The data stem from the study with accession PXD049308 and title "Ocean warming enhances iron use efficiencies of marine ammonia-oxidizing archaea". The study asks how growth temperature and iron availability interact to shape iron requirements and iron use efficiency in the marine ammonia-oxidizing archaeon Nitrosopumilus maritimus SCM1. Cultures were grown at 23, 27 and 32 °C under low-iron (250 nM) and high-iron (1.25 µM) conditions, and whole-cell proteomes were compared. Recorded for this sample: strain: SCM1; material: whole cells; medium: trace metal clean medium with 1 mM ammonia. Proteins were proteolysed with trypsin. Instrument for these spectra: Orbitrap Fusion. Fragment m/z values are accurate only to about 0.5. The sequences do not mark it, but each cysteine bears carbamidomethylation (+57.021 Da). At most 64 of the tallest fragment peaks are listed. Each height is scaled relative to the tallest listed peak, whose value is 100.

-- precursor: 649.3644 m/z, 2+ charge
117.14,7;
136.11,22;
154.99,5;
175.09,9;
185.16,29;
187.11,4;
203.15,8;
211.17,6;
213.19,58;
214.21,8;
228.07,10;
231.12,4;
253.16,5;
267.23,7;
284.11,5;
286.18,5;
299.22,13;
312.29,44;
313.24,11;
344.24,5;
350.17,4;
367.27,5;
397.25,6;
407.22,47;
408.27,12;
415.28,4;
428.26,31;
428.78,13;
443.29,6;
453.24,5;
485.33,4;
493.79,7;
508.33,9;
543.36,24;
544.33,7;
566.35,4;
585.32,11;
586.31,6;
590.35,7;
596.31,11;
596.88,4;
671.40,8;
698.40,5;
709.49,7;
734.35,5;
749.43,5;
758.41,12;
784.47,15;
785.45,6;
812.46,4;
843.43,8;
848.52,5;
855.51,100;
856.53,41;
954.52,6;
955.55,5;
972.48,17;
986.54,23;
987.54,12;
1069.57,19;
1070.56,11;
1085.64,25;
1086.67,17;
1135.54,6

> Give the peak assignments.
855.51 (y9) | 213.19 (b2) | 312.29 (b3) | 856.53 (y9 iso1) | 428.26 (y9(2+) or y4-H2O) | 185.16 (a2) | 1085.64 (y11) | 543.36 (y5) | 986.54 (y10) | 1086.67 (y11 iso1) | 987.54 (y10 iso1) | 758.41 (y8) | 596.31 (y6-H2O) | 671.40 (y7) | 544.33 (y5 iso1) | 493.79 (y10(2+)) | 443.29 (b4) | 415.28 (a4)

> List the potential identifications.
#1 IVVMPSGAPGEIK (confidence 0.99)

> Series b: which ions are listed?
b2, b3 and b4.